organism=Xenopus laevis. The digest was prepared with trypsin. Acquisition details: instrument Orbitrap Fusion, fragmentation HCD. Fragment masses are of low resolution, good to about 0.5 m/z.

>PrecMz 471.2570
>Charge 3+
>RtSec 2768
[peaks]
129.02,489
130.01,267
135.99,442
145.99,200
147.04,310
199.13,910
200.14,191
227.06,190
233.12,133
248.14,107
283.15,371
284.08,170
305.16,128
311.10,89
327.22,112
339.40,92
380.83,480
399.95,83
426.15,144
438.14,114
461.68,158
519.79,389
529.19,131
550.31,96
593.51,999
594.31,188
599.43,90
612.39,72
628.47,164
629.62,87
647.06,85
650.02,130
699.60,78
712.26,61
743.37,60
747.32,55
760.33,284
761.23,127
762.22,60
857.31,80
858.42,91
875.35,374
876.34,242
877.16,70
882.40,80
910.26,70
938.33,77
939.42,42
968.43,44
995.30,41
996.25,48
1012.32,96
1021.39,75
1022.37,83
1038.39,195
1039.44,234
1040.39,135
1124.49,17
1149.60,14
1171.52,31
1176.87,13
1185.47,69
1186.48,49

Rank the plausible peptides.
#1 LIFYDLRGEGTK, probability 99%

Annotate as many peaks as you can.
593.51 → y10++
199.13 → a2
129.02 → y1-H2O
380.83 → y7++
135.99 → immonium Y
519.79 → y9++
875.35 → y8
147.04 → y1
760.33 → y7
876.34 → y8 13C
1038.39 → y9
227.06 → b2
461.68 → b7++
650.02 → y11++
305.16 → y3
761.23 → y7 13C
438.14 → y8++
248.14 → y2
857.31 → y8-H2O
1021.39 → y9-NH3
1185.47 → y10
743.37 → y7-NH3
747.32 → b6-H2O
1186.48 → y10 13C

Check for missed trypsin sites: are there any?
The sequence shows 1: after R7.

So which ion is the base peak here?
What appears at m/z 593.51 is y10++, namely the last 10 residues (FYDLRGEGTK), charge 2+.

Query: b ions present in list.
b2 and b7.

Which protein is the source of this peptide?
Lysine--tRNA ligase (kars1.L, Q801R2), residues 154 to 165; number of other genes with the same peptide: 1.